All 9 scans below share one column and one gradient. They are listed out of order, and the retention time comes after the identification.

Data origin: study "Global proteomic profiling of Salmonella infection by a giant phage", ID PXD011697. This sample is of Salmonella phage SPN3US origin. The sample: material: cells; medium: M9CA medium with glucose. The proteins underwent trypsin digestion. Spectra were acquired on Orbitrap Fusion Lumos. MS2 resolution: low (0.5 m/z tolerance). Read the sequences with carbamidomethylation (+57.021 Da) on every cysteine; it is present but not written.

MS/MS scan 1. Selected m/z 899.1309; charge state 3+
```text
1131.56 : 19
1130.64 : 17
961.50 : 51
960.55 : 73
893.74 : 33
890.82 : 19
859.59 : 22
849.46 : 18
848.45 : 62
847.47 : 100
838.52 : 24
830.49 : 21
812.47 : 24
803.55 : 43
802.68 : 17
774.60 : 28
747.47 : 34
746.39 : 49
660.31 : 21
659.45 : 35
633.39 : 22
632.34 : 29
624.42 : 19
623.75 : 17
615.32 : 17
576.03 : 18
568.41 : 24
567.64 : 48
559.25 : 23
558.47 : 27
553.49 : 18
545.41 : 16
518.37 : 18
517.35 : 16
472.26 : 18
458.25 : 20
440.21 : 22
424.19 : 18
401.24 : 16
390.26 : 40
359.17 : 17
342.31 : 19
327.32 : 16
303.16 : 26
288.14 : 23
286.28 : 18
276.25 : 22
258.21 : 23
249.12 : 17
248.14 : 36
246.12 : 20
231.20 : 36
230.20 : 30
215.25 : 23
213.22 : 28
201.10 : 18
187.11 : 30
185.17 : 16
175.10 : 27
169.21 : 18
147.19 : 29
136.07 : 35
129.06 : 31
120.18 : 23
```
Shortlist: {"QFSGTRPLYTLADDGLLTNNQSGVK": "99%"}
Labelled peaks: 120.18 is Imm-F, 129.06 is y1-H2O+, 136.07 is Imm-Y, 147.19 is y1+, 246.12 is y2+, 248.14 is a2+, 258.21 is b2-H2O+, 276.25 is b2+, 303.16 is y3+, 390.26 is y4+, 518.37 is y5+, 615.32 is y6-NH3+, 632.34 is y6+, 746.39 is y7+, 774.60 is b14-H2O++ or b7+, 847.47 is y8+, 848.45 is y8+ M+1, 859.59 is b16-H2O++ or a8+, 960.55 is y9+, 1130.64 is y11+
Elution time: 77.9 minutes

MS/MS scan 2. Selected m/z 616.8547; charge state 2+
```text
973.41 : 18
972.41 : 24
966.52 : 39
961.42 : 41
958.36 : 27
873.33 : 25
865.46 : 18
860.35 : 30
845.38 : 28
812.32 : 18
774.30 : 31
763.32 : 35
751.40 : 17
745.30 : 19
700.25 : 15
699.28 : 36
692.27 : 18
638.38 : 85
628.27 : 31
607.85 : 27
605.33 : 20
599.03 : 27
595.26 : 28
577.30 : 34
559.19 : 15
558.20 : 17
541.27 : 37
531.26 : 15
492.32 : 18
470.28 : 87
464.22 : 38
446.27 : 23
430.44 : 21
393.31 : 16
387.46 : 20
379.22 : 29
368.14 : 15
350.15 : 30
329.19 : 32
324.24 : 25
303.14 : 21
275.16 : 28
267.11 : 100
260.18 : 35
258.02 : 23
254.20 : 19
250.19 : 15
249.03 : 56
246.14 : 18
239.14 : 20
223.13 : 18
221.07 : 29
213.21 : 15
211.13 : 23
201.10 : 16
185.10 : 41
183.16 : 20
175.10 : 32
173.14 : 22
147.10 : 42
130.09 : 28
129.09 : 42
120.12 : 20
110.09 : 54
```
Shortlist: {"EHTNLPAPLLK": "99%"}
Labelled peaks: 110.09 is Imm-H, 129.09 is y1-H2O+, 147.10 is y1+, 239.14 is a2+, 249.03 is b2-H2O+, 260.18 is y2+, 267.11 is b2+, 350.15 is b3-H2O+, 368.14 is b3+, 464.22 is b4-H2O+, 470.28 is y4+, 541.27 is y5+, 595.26 is b5+, 607.85 is precursor-H2O++, 638.38 is y6+, 692.27 is b6+, 745.30 is b7-H2O+, 751.40 is y7+, 763.32 is b7+, 860.35 is b8+, 865.46 is y8+, 966.52 is y9+
Elution time: 43.3 minutes

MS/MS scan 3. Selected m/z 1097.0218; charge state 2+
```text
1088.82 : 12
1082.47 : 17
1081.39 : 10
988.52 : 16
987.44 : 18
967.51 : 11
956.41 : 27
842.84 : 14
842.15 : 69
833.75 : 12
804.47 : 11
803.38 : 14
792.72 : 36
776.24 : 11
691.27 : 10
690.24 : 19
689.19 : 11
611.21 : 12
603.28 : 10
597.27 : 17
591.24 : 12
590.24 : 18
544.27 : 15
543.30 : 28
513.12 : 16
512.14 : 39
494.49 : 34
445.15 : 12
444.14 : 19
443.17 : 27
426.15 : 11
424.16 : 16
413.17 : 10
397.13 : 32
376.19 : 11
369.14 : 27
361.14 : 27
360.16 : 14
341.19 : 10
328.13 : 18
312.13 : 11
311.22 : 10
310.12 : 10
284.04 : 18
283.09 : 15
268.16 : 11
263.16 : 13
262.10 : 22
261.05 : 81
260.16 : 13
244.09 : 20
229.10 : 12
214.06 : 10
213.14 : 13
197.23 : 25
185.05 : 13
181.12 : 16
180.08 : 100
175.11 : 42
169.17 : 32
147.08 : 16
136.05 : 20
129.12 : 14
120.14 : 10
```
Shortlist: {"LM(+15.99)YPDDDFVYDLSEITLK": "99%"}
Labelled peaks: 120.14 is Imm-F, 129.12 is y1-H2O+, 136.05 is Imm-Y, 147.08 is y1+, 260.16 is y2+, 261.05 is b2+, 361.14 is y3+, 424.16 is b3+, 603.28 is y5+, 690.24 is y6+, 691.27 is y6+ M+1, 803.38 is y7+, 1081.39 is y9+
Elution time: 101.1 minutes

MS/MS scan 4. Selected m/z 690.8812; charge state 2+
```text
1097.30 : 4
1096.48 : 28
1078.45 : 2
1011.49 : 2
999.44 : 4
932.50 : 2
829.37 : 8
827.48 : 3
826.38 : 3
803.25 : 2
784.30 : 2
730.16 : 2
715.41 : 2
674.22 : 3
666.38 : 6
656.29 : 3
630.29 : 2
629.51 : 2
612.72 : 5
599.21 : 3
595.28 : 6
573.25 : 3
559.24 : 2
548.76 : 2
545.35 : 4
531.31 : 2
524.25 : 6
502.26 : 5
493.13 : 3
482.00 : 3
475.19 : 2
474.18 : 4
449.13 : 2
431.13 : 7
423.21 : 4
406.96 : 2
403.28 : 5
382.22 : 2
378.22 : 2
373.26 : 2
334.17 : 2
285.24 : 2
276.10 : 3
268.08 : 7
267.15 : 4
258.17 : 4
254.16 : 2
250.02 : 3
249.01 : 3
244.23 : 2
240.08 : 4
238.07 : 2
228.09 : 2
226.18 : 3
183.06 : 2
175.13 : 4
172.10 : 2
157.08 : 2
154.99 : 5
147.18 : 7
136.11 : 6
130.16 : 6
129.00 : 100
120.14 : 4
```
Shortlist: {"GVKPGLYAATFEK": "99%"}
Labelled peaks: 120.14 is Imm-F, 129.00 is a2+, 136.11 is Imm-Y, 147.18 is y1+, 157.08 is b2+, 258.17 is y2-H2O+, 267.15 is b3-H2O+, 268.08 is b3-NH3+, 276.10 is y2+, 382.22 is b4+, 423.21 is y3+, 524.25 is y4+, 548.76 is y10++, 595.28 is y5+, 666.38 is y6+, 715.41 is b7+, 829.37 is y7+, 999.44 is y9+, 1096.48 is y10+, 1097.30 is y10+ M+1
Elution time: 44.1 minutes

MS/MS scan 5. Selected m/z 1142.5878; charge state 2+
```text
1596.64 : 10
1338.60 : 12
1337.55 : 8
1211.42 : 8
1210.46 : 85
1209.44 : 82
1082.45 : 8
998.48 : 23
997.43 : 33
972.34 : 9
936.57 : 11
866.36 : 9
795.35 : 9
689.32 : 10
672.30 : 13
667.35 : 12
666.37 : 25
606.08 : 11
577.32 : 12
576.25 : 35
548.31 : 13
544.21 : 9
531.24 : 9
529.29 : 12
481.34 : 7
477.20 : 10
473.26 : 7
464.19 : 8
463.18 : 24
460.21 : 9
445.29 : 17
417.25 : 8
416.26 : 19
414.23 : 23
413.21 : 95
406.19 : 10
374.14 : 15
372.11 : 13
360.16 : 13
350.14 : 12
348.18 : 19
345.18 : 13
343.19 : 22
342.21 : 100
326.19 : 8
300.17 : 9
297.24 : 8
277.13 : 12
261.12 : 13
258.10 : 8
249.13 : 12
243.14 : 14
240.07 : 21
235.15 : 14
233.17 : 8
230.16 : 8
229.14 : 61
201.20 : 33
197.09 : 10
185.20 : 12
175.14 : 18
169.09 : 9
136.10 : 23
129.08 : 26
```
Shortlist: {"DLIAYLEEKPDMAEHLAAVR": "99%"}
Labelled peaks: 136.10 is Imm-Y, 175.14 is y1+, 201.20 is a2+, 229.14 is b2+, 342.21 is b3+, 345.18 is y3+, 413.21 is b4+, 414.23 is b4+ M+1, 416.26 is y4+, 529.29 is y5+, 548.31 is a5+, 576.25 is b5+, 577.32 is b5+ M+1, 666.37 is y6+, 667.35 is y6+ M+1, 672.30 is b6-NH3+, 689.32 is b6+, 795.35 is y7+, 866.36 is y8+, 936.57 is y16++, 997.43 is y9+, 998.48 is y9+ M+1, 1209.44 is y11+, 1337.55 is y12+
Elution time: 83.2 minutes

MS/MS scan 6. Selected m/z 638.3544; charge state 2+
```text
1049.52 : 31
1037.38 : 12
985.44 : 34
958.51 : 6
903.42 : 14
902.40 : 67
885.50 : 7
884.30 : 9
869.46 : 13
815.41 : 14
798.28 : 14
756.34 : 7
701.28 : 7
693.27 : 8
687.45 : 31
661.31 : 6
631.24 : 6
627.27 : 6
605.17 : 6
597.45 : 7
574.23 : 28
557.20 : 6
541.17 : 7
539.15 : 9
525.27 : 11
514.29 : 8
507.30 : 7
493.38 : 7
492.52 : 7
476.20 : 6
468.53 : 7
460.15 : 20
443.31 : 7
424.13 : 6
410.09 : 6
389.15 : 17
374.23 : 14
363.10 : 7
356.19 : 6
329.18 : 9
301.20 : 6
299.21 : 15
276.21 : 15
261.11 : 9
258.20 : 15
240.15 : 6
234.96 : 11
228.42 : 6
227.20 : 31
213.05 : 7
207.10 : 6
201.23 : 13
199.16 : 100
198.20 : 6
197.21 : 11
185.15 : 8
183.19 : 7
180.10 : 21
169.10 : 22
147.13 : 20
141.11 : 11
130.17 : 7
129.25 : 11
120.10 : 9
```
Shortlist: {"LLM(+15.99)SQLNALEK": "99%"}
Labelled peaks: 147.13 is y1+, 199.16 is a2+, 227.20 is b2+, 258.20 is y2-H2O+, 276.21 is y2+, 356.19 is b3-H2O+, 374.23 is b3+, 389.15 is y3+, 460.15 is y4+, 525.27 is y9++, 557.20 is y5-NH3+, 574.23 is y5+, 687.45 is y6+, 798.28 is b7-H2O+ or y7-NH3+, 815.41 is y7+, 869.46 is b8-H2O+, 902.40 is y8+, 903.42 is y8+ M+1, 1049.52 is y9+
Elution time: 52.5 minutes

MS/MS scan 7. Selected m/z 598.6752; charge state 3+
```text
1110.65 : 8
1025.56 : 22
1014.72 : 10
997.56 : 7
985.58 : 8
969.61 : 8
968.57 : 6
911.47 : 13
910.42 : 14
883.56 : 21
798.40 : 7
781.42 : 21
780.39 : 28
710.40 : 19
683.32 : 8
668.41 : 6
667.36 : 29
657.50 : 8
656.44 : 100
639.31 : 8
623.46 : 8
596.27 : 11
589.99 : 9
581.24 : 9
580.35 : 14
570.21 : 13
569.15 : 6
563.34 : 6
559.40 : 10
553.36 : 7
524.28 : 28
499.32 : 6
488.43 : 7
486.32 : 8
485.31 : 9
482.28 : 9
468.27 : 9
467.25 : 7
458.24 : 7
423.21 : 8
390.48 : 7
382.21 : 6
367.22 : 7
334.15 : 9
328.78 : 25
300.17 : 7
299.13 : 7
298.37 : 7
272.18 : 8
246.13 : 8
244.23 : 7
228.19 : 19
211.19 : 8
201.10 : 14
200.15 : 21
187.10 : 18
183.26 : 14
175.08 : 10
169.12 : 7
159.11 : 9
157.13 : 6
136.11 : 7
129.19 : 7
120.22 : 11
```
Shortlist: {"RDPLNALMNIPAILSR": "99%"}
Labelled peaks: 129.19 is a1+, 157.13 is y1-H2O+, 175.08 is y1+, 272.18 is b2+, 328.78 is y6++, 334.15 is b6++, 482.28 is b4+, 488.43 is y4+, 559.40 is y5+, 570.21 is b10++, 596.27 is b5+, 656.44 is y6+, 657.50 is y6+ M+1, 667.36 is b6+, 668.41 is b6+ M+1, 710.40 is b13++, 780.39 is b7+, 883.56 is y8+, 1014.72 is y9+, 1025.56 is b9+
Elution time: 103.0 minutes

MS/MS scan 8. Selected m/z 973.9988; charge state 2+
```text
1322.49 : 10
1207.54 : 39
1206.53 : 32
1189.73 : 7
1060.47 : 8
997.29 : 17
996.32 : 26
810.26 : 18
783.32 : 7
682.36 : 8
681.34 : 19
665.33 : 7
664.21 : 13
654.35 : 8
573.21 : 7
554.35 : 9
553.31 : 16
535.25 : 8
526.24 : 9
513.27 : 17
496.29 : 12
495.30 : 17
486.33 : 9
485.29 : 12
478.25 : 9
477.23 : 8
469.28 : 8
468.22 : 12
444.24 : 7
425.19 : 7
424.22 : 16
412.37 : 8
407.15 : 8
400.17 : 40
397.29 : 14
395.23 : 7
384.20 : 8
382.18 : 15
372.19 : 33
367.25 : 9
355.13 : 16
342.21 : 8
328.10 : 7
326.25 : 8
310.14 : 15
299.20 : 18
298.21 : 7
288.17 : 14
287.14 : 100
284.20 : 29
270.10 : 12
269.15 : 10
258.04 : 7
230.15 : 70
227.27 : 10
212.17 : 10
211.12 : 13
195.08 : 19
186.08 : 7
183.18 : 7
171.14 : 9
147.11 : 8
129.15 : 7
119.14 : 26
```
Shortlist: {"TQGLLLDPIWEQENYK": "99%"}
Labelled peaks: 129.15 is y1-H2O+, 147.11 is y1+, 230.15 is b2+, 269.15 is b3-H2O+, 270.10 is b3-NH3+, 287.14 is b3+, 310.14 is y2+, 372.19 is a4+, 382.18 is b4-H2O+, 400.17 is b4+, 407.15 is y3-NH3+, 424.22 is y3+, 485.29 is a5+, 495.30 is b5-H2O+, 513.27 is b5+, 535.25 is y4-H2O+, 553.31 is y4+, 664.21 is y5-NH3+, 681.34 is y5+, 682.36 is y5+ M+1, 810.26 is y6+, 996.32 is y7+, 997.29 is y7+ M+1, 1206.53 is y9+
Elution time: 82.7 minutes

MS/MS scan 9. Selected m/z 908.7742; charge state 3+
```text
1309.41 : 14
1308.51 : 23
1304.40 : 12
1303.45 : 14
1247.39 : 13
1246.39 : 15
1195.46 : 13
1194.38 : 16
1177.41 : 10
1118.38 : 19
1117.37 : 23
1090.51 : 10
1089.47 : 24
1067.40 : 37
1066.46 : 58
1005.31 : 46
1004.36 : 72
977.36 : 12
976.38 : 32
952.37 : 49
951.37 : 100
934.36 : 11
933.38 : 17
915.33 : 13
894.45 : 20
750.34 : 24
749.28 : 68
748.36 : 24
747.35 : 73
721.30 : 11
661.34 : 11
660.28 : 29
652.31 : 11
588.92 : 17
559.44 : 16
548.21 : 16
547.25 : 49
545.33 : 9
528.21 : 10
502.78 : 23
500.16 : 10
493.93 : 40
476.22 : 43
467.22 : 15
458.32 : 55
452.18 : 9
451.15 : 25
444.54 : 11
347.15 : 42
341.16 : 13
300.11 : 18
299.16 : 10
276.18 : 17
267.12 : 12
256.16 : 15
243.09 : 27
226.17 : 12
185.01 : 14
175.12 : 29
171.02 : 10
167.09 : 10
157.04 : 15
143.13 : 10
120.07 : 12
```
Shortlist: {"MYRPSNPSAIEGLNQDGFSLAEATR": "99%"}
Labelled peaks: 120.07 is Imm-F, 157.04 is y1-H2O+, 175.12 is y1+, 226.17 is b3++, 267.12 is a2+, 276.18 is y2+, 347.15 is y3+, 451.15 is b3+, 452.18 is b3+ M+1, 467.22 is b8++, 476.22 is y4+, 502.78 is b9++, 547.25 is y5+, 559.44 is b10++, 652.31 is b12++, 660.28 is y6+, 661.34 is y6+ M+1, 721.30 is a6+, 747.35 is y7+, 748.36 is y7+ M+1, 749.28 is b6+, 750.34 is b6+ M+1, 894.45 is y8+, 915.33 is b8-H2O+, 933.38 is b8+, 951.37 is y9+, 952.37 is y9+ M+1, 976.38 is a9+, 1004.36 is b9+, 1005.31 is b9+ M+1, 1066.46 is y10+, 1067.40 is y10+ M+1, 1117.37 is b10+, 1118.38 is b10+ M+1, 1194.38 is y11+, 1195.46 is y11+ M+1, 1246.39 is b11+, 1247.39 is b11+ M+1, 1303.45 is b12+, 1304.40 is b12+ M+1, 1308.51 is y12+, 1309.41 is y12+ M+1
Elution time: 69.5 minutes